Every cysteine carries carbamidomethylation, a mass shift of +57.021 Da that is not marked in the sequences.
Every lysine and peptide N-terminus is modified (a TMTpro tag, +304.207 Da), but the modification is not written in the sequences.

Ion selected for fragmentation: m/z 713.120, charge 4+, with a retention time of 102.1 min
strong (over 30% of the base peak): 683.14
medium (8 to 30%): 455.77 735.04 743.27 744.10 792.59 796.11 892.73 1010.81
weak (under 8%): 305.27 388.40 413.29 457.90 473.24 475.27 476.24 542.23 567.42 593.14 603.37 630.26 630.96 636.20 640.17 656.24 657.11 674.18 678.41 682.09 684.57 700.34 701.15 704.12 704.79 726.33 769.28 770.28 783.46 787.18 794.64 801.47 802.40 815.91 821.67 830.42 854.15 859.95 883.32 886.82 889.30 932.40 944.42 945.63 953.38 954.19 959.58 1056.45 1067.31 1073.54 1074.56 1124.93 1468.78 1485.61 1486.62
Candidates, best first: {"DFFSMKPEWENLNQSNVR": 0.99}
Theoretical neutral mass: 2848.4463 Da | Matched intensity: 57% | Bond coverage: 11 of 17 | Measured neutral mass: 2848.451 Da | Stretches of unproven order: D1-F2, F3-S4, M5-K6, P7-E8, N16-R18
Matched peaks:
388.40 → y3+
475.27 → y4+
603.37 → y5+
830.42 → y7+
944.42 → y8+
1073.54 → y9+
1485.61 → y12+
743.27 → y12++
567.42 → b2+
801.47 → b4+
683.14 → b6++
796.11 → b8++
889.30 → b9++
953.38 → b10++
1010.81 → b11++
1067.31 → b12++
700.34 → y6-NH3+
1468.78 → y12-NH3+
783.46 → b4-H2O+
476.24 → y4+ isotope
701.15 → y6-NH3+ isotope
802.40 → b4+ isotope
1074.56 → y9+ isotope
1486.62 → y12+ isotope

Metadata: Source organism: Mus musculus. Conditions of this sample: material: retina; mixed conditions: nine mouse strains at 4, 12 and 18 months, both sexes, plus pooled carrier channel. Digestion was done with trypsin. The instrument was Orbitrap Eclipse, and the fragmentation method was CID. The fragment scans are low resolution (about ±0.5 m/z).